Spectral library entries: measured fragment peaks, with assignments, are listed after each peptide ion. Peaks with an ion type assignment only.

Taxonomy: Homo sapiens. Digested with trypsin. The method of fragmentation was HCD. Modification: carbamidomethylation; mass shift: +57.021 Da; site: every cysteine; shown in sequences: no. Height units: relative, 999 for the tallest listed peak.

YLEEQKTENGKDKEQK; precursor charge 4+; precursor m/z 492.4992
101.071 37 Imm-Q
102.055 37 Imm-E
129.102 232 y1-H2O
130.086 40 y1-NH3
136.076 999 Imm-Y
147.113 69 y1
215.139 75 LE-CO internal
231.098 46 TE internal
241.082 41 EE-H2O internal
243.134 80 LE internal
249.160 500 a2
257.161 28 y2-H2O
258.108 26 EQ internal
258.144 54 y2-NH3
259.093 24 EE internal
275.171 49 y2
277.155 81 b2
416.729 27 y7^2
473.750 42 y8^2
521.264 13 y13^3
532.307 28 y4
564.279 311 y14^3
579.790 29 y10-H2O^2
588.798 71 y10^2
601.974 273 y15^3
647.337 43 y5
652.843 63 y11^2
708.354 46 y12-NH3^2
708.851 53 y12-NH3^2 isotope
716.870 34 y12^2
717.366 48 y12^2 isotope
772.391 39 y13-H2O^2
772.879 72 y13-NH3^2
781.390 74 y13^2
837.404 23 y14-NH3^2
845.909 24 y14^2
846.412 30 y14^2 isotope
Posterior probability: 99%

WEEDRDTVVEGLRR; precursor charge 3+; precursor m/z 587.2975
112.087 83 Imm-R-NH3
159.092 744 Imm-W
175.119 754 y1
251.167 981 y4^2
288.134 111 a2
315.688 153 y5^2
316.129 147 b2
365.222 238 y6^2
439.241 419 y11^3
465.281 734 y8^2
482.255 487 y12^3
484.299 220 y4-NH3
501.326 286 y4
522.794 198 y9^2
581.293 342 precursor-H2O^3
581.622 999 precursor-NH3^3
592.331 121 y10-NH3^2
600.844 263 y10^2
613.343 313 y5-NH3
630.371 246 y5
649.848 119 y11-NH3^2
658.355 77 y11^2
712.412 233 y6-NH3
714.366 346 y12-NH3^2
729.441 152 y6
778.890 333 y13-NH3^2
787.400 112 y13^2
793.385 403 b13^2
793.884 463 b13^2 isotope
831.329 388 b6
915.355 108 b7-NH3
932.367 161 b7
1003.447 119 a8
1031.443 226 b8
1130.518 114 b9
1259.557 308 b10
Posterior probability: 99%